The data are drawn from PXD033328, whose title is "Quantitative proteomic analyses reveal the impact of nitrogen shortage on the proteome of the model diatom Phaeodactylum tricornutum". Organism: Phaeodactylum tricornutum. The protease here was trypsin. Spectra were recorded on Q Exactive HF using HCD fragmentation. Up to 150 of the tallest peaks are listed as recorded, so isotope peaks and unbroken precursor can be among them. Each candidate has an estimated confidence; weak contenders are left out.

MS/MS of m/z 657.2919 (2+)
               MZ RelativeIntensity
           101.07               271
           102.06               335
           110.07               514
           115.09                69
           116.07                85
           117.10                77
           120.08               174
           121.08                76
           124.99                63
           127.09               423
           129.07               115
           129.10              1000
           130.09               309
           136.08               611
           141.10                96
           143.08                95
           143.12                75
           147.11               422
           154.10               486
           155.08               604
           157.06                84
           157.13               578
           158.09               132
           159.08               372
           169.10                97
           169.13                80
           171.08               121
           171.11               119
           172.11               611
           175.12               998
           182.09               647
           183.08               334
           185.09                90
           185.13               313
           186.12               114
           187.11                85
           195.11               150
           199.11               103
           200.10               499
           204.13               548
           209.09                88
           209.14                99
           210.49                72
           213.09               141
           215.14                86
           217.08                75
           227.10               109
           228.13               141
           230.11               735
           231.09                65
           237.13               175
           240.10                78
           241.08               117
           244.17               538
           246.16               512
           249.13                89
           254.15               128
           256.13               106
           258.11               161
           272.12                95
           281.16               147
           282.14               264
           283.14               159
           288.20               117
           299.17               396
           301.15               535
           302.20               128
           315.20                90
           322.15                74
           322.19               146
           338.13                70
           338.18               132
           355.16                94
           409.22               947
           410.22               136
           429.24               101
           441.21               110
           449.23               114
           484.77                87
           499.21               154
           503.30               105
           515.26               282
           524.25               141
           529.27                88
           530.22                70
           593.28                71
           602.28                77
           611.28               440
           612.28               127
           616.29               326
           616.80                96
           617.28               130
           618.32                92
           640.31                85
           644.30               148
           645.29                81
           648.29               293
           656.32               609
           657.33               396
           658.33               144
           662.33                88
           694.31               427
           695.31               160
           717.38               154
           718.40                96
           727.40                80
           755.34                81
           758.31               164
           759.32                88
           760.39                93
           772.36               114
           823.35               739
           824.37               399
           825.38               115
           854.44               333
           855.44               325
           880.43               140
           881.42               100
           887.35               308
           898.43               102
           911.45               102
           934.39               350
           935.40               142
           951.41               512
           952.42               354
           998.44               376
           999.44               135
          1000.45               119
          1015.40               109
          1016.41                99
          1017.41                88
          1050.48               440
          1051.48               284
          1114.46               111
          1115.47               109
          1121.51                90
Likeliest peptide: QAVQEM(+15.99)SDSFR (99%)
Molecular formula: C53H84N16O21S | Calculated monoisotopic mass: 1312.5718 Da | Error: -1.9 ppm | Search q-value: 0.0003 | Organism: Phaeodactylum tricornutum | Measured neutral mass: 1312.569 Da
Assignments: a1 at 101.07; E immonium at 102.06; F immonium at 120.08; y1-NH3 at 158.09; a2 at 172.11; y1 at 175.12; b2-H2O at 182.09; b2-NH3 at 183.08; b2 at 200.10; b3-H2O at 281.16; b3-NH3 at 282.14; b3 at 299.17; y2 at 322.19; y3 at 409.22; y3 isotope at 410.22; y8-H2O++ at 499.21; y4 at 524.25; y5 at 611.28; y5 isotope at 612.28; prec-H2O++ at 648.29; y6-CH4SO at 694.31; y6-CH4SO isotope at 695.31; y6 at 758.31; y6 isotope at 759.32; y7-CH4SO at 823.35; y7-CH4SO isotope at 824.37; y7-CH4SO 2nd isotope at 825.38; y7 at 887.35; y8-CH4SO at 951.41; y8-CH4SO isotope at 952.42; y9-CH4SO at 1050.48; y9-CH4SO isotope at 1051.48